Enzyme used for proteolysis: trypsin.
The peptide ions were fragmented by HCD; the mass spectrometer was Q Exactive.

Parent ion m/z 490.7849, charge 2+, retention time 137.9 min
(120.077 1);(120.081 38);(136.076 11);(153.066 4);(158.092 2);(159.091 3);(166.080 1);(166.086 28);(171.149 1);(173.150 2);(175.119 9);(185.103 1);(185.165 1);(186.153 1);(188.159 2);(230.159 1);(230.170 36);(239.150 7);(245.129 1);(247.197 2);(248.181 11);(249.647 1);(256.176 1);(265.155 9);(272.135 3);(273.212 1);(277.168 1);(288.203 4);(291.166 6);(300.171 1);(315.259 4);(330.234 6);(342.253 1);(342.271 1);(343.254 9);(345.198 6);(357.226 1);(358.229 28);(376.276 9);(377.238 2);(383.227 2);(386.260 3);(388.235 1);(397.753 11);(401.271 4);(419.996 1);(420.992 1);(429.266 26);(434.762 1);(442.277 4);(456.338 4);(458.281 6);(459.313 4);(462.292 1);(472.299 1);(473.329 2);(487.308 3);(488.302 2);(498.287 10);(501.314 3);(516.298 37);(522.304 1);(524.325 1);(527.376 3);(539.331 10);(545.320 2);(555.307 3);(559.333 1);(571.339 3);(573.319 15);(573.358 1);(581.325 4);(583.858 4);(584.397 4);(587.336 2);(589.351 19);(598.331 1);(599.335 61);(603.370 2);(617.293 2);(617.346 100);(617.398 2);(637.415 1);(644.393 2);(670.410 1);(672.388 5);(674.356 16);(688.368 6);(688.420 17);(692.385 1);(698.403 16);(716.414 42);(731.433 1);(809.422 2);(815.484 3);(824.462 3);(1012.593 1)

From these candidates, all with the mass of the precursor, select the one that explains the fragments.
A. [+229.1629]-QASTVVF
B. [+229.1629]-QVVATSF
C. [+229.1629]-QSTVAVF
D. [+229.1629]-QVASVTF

Choose A, [+229.1629]-QASTVVF. The b and y ion matches total 8 for A, 3 for B, 5 for C and 3 for D.

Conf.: 98%
Interpreted peaks: y1 at 166.086; y2 at 265.155; b1 at 358.229; b2 at 429.266; b3 at 516.298; b4 at 617.346; b5 at 716.414; b6 at 815.484; b3-H2O at 498.287; b4-H2O at 599.335; b5-H2O at 698.403; a1 at 330.234; a2 at 401.271; a3 at 488.302; a4 at 589.351; a5 at 688.420; imm F at 120.081; tag ion at 230.170